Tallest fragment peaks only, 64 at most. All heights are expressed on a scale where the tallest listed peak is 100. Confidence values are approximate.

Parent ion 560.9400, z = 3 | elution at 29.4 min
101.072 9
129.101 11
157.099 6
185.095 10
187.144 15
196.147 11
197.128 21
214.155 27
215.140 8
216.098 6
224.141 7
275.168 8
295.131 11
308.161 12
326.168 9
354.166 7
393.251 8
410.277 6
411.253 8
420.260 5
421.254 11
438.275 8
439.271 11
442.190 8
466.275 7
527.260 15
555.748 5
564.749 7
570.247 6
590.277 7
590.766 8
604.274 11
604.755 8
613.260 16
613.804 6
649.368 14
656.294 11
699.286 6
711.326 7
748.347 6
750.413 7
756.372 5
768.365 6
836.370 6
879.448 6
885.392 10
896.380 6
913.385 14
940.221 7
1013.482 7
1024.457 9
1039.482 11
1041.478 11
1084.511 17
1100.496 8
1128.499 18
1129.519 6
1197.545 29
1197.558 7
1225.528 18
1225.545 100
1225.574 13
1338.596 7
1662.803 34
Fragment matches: 275.168 (y2), 527.260 (y4), 656.294 (y5), 913.385 (y7), 1041.478 (y8), 1128.499 (y9), 564.749 (y9^2), 1225.545 (y10), 129.101 (y1-18), 896.380 (y7-17), 555.748 (y9-18^2), 604.274 (y10-18^2), 604.755 (y10-17^2), 711.326 (y12-18^2), 768.365 (y13-17^2), 224.141 (b2-18), 326.168 (b3-17), 438.275 (b4-18), 750.413 (b7-18), 879.448 (b8-18), 101.072 (a1), 214.155 (a2), 187.144 (int(IT-28)), 197.128 (int(IT-18)), 215.140 (int(IT)), 216.098 (int(SQ)), 442.190 (int(PSQE))
Putative peptide: QITIPSQEQEHS[+27.9949]QK
Certainty: 40%

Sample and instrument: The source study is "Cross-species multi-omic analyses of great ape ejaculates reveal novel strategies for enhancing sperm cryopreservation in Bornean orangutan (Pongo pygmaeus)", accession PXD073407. Species listed for the study: Pan troglodytes and Pongo pygmaeus. Experimental condition: material: seminal plasma. Protein cleavage by trypsin. Spectrometer: Orbitrap Fusion.